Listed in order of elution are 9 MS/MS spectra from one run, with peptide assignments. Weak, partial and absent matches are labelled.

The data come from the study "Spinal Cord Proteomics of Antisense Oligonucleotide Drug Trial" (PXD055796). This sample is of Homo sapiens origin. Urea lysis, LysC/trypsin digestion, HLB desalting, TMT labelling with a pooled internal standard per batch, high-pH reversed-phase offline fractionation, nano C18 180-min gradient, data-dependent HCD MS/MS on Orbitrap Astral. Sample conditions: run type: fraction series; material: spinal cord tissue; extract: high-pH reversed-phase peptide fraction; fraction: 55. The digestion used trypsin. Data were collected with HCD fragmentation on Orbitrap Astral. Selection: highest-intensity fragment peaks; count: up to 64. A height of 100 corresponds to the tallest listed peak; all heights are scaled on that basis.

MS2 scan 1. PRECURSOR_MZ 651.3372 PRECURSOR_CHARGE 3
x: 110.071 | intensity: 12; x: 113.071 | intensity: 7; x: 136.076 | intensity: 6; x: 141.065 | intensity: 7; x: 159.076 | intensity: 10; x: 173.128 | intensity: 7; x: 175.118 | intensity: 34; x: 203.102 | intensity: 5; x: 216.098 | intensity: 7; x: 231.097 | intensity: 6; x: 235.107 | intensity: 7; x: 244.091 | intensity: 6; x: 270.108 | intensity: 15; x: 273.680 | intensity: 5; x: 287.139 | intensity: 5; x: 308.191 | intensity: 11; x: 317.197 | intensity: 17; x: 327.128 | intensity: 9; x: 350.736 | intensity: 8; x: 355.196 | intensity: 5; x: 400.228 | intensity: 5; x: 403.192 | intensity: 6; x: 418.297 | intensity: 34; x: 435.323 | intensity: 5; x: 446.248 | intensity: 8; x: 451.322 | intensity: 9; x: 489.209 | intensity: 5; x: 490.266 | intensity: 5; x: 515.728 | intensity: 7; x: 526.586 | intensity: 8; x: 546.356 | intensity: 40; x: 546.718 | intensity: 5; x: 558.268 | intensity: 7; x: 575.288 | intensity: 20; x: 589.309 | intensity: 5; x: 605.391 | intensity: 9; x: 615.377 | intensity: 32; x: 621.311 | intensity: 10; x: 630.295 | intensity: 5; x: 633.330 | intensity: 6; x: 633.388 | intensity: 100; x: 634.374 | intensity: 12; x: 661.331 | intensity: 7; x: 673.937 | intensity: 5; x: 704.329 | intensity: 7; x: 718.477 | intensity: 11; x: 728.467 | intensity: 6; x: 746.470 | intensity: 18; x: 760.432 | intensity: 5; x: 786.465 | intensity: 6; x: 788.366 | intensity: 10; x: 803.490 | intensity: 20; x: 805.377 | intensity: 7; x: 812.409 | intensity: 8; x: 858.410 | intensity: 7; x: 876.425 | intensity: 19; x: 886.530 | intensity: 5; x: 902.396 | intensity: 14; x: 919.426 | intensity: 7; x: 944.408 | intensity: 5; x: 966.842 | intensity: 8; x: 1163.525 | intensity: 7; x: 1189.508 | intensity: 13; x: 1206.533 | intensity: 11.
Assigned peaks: 175.118 is y1, 446.248 is y3, 575.288 is y4, 704.329 is y5, 805.377 is y6, 403.192 is y6++, 919.426 is y7, 1206.533 is y10, 418.297 is b1, 546.356 is b2, 633.388 is b3, 746.470 is b4, 803.490 is b5, 902.396 is y7-NH3, 515.728 is y8-H2O++, 1189.508 is y10-NH3, 615.377 is b3-H2O, 728.467 is b4-H2O, 786.465 is b5-NH3, 886.530 is b6-H2O, 605.391 is a3, 718.477 is a4, 141.065 is GT-H2O internal, 159.076 is GT internal, 203.102 is TE-CO internal, 216.098 is QS internal, 231.097 is TE internal, 244.091 is EN internal
Peptide matches:
  (tmtpro)-LQSIGTENTEENR(cit)R (fairly high)
From protein: Fructose-bisphosphate aldolase A (ALDOA, P04075)

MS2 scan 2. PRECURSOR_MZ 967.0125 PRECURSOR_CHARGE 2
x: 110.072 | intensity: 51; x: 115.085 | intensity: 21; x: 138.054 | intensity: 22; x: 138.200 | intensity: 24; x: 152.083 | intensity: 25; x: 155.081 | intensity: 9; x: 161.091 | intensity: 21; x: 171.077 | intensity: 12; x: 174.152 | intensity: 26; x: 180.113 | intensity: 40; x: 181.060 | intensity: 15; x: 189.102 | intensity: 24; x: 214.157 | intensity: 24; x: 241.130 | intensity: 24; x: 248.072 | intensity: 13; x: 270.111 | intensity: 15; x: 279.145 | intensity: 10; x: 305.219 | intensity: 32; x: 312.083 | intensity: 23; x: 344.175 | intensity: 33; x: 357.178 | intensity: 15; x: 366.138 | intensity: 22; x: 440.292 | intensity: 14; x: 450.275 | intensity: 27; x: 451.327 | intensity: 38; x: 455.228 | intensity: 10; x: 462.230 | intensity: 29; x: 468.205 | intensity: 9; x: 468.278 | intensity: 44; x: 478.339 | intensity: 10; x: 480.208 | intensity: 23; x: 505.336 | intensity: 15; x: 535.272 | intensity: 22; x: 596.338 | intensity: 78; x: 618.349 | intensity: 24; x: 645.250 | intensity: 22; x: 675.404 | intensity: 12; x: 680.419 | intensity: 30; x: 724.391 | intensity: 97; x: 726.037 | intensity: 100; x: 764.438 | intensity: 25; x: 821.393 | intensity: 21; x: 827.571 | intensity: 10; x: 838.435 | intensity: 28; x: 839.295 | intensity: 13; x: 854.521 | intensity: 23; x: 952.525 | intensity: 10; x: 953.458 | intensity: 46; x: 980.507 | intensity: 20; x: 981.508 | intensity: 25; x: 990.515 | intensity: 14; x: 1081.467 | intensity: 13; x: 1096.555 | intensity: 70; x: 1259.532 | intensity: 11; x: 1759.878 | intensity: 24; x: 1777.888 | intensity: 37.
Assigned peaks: 451.327 is y1, 680.419 is y3, 981.508 is y6, 1096.555 is y7, 468.278 is b1, 596.338 is b2, 724.391 is b3, 357.178 is QLD internal
Peptide matches:
  (tmtpro)-YQQLDGEDQTK(tmtpro) (high)
From protein: Receptor-type tyrosine-protein phosphatase zeta (PTPRZ1, P23471)

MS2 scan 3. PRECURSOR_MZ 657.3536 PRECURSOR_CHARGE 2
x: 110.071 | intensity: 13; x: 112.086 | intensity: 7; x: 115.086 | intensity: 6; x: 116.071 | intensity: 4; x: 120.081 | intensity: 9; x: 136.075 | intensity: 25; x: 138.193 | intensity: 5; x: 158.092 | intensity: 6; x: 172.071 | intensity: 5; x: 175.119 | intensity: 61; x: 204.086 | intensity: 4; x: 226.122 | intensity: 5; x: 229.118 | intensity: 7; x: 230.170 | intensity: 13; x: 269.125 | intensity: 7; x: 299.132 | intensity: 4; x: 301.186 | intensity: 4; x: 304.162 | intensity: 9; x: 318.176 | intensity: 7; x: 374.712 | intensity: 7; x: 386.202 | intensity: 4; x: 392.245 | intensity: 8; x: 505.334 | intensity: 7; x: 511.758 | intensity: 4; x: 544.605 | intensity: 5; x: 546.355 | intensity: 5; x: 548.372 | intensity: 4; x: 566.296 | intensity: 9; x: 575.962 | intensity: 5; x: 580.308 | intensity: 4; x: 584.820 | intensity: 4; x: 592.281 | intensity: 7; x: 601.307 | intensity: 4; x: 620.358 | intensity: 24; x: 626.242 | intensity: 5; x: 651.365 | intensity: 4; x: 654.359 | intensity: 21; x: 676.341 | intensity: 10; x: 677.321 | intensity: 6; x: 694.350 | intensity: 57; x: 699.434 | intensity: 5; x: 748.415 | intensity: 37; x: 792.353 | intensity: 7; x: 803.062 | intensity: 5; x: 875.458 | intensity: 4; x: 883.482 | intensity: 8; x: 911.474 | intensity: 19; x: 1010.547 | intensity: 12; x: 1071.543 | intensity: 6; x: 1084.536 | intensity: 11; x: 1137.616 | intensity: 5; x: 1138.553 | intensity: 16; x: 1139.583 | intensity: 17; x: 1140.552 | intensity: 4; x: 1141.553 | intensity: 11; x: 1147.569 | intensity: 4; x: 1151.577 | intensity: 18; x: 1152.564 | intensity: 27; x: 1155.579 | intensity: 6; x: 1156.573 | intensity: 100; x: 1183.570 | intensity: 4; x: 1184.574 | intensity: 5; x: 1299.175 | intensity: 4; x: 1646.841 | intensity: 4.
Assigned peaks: 175.119 is y1, 304.162 is y2, 566.296 is y4, 694.350 is y5, 392.245 is b1, 505.334 is b2, 620.358 is b3, 748.415 is b4, 911.474 is b5, 1010.547 is b6, 1139.583 is b7, 158.092 is y1-NH3, 386.202 is y3-NH3, 676.341 is y5-H2O, 677.321 is y5-NH3, 792.353 is y6-NH3, 883.482 is a5, 229.118 is LD internal, 112.086 is immonium R-NH3, 136.075 is immonium Y
Peptide matches:
  (tmtpro)-SLDQYVER (high)
From protein: Endoplasmin (HSP90B1, P14625)

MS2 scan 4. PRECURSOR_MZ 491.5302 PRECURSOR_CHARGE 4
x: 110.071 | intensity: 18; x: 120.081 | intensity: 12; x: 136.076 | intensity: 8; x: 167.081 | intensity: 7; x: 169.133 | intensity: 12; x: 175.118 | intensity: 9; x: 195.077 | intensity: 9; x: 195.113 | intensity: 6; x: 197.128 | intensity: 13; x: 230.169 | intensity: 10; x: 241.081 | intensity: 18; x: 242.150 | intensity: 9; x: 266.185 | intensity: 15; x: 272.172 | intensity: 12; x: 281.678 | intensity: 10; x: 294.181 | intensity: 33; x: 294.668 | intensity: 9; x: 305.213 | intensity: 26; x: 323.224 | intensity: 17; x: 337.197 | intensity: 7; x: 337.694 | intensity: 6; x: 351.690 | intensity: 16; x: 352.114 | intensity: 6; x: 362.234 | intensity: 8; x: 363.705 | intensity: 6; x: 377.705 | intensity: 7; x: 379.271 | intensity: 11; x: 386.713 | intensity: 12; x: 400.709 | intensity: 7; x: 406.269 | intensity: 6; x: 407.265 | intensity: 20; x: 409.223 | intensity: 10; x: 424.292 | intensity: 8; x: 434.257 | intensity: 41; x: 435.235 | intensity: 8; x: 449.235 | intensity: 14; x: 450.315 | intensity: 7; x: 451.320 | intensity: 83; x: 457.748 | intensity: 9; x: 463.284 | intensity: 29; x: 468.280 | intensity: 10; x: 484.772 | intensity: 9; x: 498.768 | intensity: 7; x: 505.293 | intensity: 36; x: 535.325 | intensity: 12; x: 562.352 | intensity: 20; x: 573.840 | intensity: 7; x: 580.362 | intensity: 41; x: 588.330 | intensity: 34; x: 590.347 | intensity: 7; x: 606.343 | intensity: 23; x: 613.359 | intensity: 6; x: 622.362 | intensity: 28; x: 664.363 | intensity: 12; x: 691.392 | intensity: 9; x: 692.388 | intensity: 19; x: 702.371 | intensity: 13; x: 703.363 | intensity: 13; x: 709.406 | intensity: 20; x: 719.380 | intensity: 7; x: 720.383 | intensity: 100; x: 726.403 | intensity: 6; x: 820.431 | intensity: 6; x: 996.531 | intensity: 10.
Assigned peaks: 451.320 is y1, 580.362 is y2, 709.406 is y3, 573.840 is y7++, 622.362 is y8++, 434.257 is b1, 505.293 is b2, 606.343 is b3, 720.383 is b4, 562.352 is y2-H2O, 281.678 is y2-H2O++, 691.392 is y3-H2O, 692.388 is y3-NH3, 820.431 is y4-NH3, 613.359 is y8-H2O++, 588.330 is b3-H2O, 702.371 is b4-H2O, 703.363 is b4-NH3, 996.531 is b7-NH3, 169.133 is PV-CO internal, 195.113 is PP internal, 197.128 is PV internal, 242.150 is IQ internal, 294.181 is PPV internal, 407.265 is PPVI internal, 535.325 is PPVIQ internal, 664.363 is PPVIQE internal, 305.213 is whole tag
Peptide matches:
  (tmtpro)-EATNPPVIQEEK(tmtpro) (high)
From protein: Protein disulfide-isomerase A3 (PDIA3, P30101)

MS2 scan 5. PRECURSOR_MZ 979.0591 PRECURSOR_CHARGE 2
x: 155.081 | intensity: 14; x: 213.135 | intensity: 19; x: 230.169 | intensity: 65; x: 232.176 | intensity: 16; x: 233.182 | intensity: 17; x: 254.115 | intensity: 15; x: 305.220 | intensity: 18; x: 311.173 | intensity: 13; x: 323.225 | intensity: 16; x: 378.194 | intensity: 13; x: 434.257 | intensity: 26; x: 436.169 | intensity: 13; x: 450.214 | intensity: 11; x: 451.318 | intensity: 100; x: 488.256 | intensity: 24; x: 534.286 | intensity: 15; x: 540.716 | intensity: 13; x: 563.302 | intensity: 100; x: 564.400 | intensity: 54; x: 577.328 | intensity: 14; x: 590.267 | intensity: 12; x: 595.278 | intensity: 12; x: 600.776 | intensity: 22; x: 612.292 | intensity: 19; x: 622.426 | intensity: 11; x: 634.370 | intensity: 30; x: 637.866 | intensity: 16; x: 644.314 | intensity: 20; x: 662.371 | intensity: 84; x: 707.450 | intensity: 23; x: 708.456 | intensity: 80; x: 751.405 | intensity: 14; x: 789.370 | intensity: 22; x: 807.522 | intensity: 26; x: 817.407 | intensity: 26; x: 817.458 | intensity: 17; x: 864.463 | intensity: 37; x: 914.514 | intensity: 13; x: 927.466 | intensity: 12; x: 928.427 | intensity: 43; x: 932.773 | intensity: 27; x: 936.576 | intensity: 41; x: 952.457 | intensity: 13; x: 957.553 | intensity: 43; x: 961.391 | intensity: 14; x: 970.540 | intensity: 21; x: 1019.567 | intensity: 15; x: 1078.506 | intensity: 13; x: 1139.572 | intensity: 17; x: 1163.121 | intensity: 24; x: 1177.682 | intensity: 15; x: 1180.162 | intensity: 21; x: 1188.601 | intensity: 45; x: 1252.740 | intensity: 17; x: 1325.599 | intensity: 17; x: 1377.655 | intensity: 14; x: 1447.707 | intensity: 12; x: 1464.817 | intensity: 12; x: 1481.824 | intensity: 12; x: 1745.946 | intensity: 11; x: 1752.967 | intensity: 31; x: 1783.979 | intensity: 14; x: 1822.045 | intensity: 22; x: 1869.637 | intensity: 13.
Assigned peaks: 451.318 is y1, 564.400 is y2, 708.456 is y4, 807.522 is y5, 936.576 is y6, 434.257 is b1, 563.302 is b2, 662.371 is b3, 864.463 is b5, 634.370 is a3
Peptide matches:
  (tmtpro)-EEVTTREVSGIK(tmtpro) picked at isotope +1 (fairly high)
From protein: Lamin-B2 (LMNB2, Q03252)

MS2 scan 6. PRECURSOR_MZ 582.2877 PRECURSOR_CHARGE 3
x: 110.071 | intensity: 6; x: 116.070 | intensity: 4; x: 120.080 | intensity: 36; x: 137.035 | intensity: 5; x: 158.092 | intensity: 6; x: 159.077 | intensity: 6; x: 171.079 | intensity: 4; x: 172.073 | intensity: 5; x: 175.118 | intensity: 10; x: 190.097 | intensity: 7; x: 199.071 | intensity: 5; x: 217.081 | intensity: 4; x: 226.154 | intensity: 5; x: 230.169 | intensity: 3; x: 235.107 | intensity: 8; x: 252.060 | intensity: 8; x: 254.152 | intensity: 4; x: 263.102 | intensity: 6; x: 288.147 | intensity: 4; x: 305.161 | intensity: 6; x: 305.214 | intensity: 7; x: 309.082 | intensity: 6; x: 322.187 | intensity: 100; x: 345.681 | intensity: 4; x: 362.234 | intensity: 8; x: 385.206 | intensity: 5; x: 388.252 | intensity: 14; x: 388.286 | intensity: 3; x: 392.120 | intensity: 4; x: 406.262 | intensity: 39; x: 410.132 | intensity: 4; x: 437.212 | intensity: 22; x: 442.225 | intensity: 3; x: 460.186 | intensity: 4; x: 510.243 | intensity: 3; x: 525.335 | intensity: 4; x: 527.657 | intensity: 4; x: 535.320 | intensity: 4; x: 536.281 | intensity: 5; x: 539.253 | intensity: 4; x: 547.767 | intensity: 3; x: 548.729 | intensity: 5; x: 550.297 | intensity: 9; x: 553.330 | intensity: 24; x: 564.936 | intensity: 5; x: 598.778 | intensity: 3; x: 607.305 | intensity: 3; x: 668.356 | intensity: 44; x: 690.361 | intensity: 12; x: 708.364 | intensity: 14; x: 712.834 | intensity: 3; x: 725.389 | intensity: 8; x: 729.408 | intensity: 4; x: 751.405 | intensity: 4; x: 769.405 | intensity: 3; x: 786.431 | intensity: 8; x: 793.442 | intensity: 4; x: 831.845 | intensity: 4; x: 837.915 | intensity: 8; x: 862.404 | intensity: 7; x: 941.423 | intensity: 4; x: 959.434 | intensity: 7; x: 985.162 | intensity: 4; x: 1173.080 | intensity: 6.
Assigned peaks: 175.118 is y1, 322.187 is y2, 437.212 is y3, 550.297 is y4, 708.364 is y6, 862.404 is y8, 539.253 is y10++, 406.262 is b1, 553.330 is b2, 668.356 is b3, 769.405 is b4, 158.092 is y1-NH3, 305.161 is y2-NH3, 690.361 is y6-H2O, 345.681 is y6-H2O++, 535.320 is b2-H2O, 525.335 is a2, 159.077 is GT internal, 172.073 is NG internal, 199.071 is DT-H2O internal, 217.081 is DT internal, 235.107 is FD-CO internal, 263.102 is FD internal, 120.080 is immonium F, 305.214 is whole tag
Peptide matches:
  (tmtpro)-TFDTNGD(-h2o)GTIDFR (medium)
  (tmtpro)-TFDTNGDGT(-h2o)IDFR (very low)
Positional isomers that this scan does not fully resolve.
From protein: Hippocalcin-like protein 1 (HPCAL1, P37235)

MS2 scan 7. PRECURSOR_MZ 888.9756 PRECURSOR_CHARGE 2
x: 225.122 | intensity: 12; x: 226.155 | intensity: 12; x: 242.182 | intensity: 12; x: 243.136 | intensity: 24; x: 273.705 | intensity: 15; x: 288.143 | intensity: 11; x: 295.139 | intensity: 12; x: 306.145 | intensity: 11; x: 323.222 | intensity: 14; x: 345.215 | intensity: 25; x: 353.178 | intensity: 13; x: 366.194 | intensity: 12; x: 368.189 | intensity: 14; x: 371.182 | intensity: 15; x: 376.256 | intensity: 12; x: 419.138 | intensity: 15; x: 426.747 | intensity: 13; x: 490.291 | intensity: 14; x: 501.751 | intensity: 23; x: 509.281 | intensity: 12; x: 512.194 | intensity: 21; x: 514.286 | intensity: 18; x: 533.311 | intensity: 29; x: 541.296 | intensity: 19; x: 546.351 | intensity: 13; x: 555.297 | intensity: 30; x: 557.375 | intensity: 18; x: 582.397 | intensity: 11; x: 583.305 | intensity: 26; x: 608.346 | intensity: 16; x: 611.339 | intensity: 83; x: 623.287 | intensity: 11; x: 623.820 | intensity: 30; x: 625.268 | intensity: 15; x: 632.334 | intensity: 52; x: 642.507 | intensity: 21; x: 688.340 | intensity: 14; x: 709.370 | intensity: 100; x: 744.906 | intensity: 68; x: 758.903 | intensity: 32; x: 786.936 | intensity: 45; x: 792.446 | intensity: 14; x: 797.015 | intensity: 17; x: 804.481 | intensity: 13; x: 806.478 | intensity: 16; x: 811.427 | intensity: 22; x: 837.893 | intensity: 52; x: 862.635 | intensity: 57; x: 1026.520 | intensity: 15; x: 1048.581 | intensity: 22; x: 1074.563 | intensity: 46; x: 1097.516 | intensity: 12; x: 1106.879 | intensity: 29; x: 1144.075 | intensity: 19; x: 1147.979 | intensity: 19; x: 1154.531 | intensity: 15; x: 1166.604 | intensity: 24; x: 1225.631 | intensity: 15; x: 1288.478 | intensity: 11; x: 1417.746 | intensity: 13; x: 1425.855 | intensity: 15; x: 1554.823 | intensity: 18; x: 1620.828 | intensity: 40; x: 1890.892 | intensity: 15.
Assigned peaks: 514.286 is y5, 611.339 is y6, 555.297 is b6++, 1166.604 is b7, 632.334 is b8++, 1417.746 is b10, 709.370 is b10++, 758.903 is b11++, 243.136 is y2-H2O, 557.375 is b2-NH3, 623.820 is b8-NH3++
Peptide matches:
  (tmtpro)-RLDYQEGPPGVEI (low)

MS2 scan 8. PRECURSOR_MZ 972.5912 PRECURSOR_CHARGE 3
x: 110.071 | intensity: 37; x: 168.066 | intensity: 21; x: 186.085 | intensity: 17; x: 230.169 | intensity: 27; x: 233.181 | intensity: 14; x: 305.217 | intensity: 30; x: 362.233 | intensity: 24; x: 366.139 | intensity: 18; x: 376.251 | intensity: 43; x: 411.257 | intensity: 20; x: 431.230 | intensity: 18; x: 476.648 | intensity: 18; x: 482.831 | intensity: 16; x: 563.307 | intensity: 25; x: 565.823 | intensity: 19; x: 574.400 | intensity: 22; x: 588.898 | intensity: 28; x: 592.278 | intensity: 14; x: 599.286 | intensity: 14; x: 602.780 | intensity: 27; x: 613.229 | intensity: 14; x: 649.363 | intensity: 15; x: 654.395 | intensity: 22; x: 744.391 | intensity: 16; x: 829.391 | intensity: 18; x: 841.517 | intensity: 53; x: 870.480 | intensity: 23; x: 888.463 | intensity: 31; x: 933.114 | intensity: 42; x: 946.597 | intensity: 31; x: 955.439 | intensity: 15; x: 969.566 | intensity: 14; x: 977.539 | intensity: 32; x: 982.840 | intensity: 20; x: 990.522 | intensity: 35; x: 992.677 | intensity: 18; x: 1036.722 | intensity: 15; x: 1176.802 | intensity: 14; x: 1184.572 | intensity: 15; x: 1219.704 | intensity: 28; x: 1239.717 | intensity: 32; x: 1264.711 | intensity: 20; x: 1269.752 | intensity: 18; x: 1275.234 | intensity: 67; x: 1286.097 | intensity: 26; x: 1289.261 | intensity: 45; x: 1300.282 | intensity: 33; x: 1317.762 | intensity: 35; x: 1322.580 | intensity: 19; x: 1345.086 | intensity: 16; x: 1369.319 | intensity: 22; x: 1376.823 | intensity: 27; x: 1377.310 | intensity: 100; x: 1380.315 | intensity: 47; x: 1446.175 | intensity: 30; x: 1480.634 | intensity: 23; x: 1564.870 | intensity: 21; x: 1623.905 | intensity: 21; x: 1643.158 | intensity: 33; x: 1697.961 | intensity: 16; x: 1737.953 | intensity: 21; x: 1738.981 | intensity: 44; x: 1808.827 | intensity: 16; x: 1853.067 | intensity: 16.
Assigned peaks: 1737.953 is y13, 1269.752 is y18++, 376.251 is b1, 482.831 is b4++, 1176.802 is b6, 588.898 is b6++, 1623.905 is y12-NH3
Peptide matches:
  (tmtpro)-AVGK(tmtpro)VIPELNGK(tmtpro)LTGMAFR picked at isotope +2 (very low)

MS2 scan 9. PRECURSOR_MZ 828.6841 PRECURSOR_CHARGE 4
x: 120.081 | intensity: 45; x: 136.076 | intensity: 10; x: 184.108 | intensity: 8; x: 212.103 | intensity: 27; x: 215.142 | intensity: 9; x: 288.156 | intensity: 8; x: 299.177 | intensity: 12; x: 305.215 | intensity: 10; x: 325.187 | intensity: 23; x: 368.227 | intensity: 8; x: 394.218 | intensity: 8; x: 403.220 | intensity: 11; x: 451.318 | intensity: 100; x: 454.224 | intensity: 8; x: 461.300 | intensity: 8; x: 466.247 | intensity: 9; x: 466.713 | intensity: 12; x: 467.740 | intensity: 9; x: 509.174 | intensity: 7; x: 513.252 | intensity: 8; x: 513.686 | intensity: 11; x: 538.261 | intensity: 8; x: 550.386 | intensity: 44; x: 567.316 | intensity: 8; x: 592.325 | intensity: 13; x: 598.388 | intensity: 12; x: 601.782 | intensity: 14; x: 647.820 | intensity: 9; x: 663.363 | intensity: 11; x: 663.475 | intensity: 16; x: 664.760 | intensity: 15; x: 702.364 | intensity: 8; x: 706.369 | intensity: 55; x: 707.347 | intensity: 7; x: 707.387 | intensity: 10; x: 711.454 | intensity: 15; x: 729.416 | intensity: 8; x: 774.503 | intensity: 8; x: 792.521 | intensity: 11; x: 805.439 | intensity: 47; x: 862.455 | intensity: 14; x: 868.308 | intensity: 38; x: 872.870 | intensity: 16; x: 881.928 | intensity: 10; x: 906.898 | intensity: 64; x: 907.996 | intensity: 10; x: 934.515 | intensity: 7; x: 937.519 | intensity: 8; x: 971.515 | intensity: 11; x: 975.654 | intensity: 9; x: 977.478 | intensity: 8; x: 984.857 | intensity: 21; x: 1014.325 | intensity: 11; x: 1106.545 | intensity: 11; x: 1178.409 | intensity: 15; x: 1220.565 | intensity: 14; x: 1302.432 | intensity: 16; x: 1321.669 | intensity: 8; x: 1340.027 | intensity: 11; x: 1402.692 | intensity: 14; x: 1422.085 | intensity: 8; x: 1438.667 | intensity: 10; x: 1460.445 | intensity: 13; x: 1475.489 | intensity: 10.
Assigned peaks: 451.318 is y1, 550.386 is y2, 663.475 is y3, 792.521 is y4, 937.519 is y14++, 592.325 is b3, 706.369 is b4, 805.439 is b5, 862.455 is b6, 977.478 is b7, 1106.545 is b8, 1220.565 is b10, 1438.667 is b12, 774.503 is y4-H2O, 1402.692 is y24-NH3++, 184.108 is PN-CO internal, 212.103 is PN internal, 325.187 is PNI internal, 567.316 is PNILE internal, 120.081 is immonium F, 305.215 is whole tag
Peptide matches:
  (tmtpro)-DATNVGDEGGFAPNILEN(deam)SEALELVK(tmtpro) (medium)
  (tmtpro)-DATNVGDEGGFAPN(deam)ILENSEALELVK(tmtpro) (very low)
Positional isomers that this scan does not fully resolve.